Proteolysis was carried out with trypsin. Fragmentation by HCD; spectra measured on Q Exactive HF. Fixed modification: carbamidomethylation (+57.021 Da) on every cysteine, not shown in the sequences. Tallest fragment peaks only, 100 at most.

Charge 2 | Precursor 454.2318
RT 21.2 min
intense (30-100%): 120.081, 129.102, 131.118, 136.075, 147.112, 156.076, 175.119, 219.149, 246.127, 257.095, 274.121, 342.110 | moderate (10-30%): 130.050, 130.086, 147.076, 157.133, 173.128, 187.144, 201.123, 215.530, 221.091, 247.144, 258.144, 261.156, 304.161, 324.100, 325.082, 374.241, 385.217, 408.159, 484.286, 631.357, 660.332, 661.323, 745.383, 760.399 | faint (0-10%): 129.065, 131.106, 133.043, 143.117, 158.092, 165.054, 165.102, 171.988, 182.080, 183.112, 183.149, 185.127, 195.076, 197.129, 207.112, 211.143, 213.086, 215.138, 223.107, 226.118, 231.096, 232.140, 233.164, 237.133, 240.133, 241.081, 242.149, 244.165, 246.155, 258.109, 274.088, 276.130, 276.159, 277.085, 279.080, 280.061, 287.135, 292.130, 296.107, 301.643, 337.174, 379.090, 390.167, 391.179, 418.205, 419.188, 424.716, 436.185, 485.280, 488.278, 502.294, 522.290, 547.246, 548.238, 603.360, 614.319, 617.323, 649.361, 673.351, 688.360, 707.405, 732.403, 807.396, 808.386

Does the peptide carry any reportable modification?
No, there is none to report.

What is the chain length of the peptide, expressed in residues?
Peptide length = 7 residues.

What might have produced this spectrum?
{"EEFQLNK": "99%"}

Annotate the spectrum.
immonium F = 120.081; y1-H2O = 129.102; y1 = 147.112; y1-NH3 = 130.086; y4-H2O = 484.286; y6-H2O = 760.399; y2 = 261.156; y3 = 374.241; y4-NH3 = 485.280; y5 = 649.361; b2-H2O = 241.081; a2 = 231.096; y4 = 502.294

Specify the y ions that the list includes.
y1, y2, y3, y4 and y5.